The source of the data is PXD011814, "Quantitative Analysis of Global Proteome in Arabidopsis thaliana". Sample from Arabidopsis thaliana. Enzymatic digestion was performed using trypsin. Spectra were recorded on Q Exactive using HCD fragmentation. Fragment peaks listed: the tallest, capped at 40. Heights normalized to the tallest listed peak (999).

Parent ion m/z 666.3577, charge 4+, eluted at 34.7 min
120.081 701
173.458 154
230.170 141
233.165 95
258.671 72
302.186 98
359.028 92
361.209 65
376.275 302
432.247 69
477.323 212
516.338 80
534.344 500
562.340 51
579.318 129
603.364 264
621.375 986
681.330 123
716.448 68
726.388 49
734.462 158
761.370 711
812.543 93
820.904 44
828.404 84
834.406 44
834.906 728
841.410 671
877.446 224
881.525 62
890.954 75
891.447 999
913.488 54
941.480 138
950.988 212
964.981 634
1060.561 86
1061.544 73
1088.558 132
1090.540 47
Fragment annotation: 120.081 [imm(F)], 230.170 [tag ion], 258.671 [y3-H2O^2], 302.186 [y4-H2O^2], 361.209 [b1], 376.275 [y1], 432.247 [b2], 477.323 [y2], 516.338 [y3-H2O], 534.344 [y3], 562.340 [y8-H2O^2], 579.318 [b3], 603.364 [y4-H2O], 621.375 [y4], 681.330 [int PSRPQD], 716.448 [y5-H2O], 726.388 [b4], 734.462 [y5], 761.370 [b11^2], 834.906 [b12^2], 841.410 [b5], 881.525 [y6], 891.447 [b13^2], 964.981 [b14^2]
Candidate sequences:
#1 (+229.16)-MAFFDPSRPQDFLFISGTK(+229.16) (0.99)
Chemical formula: C119[13C]8H190N26[15N]2O32S | Monoisotopic mass: 2661.4031 Da | Bond coverage: 13 of 18 | Protein: ATP sulfurylase 1, chloroplastic (APS1, Q9LIK9) | Protein's organism: Arabidopsis thaliana | Observed mass: 2661.402 Da | Stretches of unproven order: P6-D11